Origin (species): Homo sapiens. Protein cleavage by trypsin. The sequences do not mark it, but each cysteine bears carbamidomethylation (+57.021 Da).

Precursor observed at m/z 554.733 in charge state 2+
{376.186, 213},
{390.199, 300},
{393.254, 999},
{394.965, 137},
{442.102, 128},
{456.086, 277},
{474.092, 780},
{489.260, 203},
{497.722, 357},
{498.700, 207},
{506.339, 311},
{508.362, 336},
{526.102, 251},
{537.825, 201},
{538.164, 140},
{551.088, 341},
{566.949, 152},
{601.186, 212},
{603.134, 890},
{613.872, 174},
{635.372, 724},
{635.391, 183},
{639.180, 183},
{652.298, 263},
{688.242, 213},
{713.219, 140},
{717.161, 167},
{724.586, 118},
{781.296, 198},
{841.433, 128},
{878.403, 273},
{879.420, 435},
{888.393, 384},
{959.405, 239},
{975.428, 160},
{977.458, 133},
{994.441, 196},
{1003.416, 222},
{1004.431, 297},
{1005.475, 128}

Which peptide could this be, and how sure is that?
#1 DDY(ph)EIFVK (confidence 0.99)

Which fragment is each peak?
393.254 = y3 +FVK; 506.339 = y4 +I; 635.372 = y5 +E; 878.403 = y6 +Y(ph); 474.092 = b3 +DDY(ph); 603.134 = b4 +E; 975.428 = y7-H2O; 456.086 = b3-H2O

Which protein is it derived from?
Protein SON (SON, P18583), residues 1788 to 1795.

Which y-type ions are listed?
y3, y4, y5 and y6.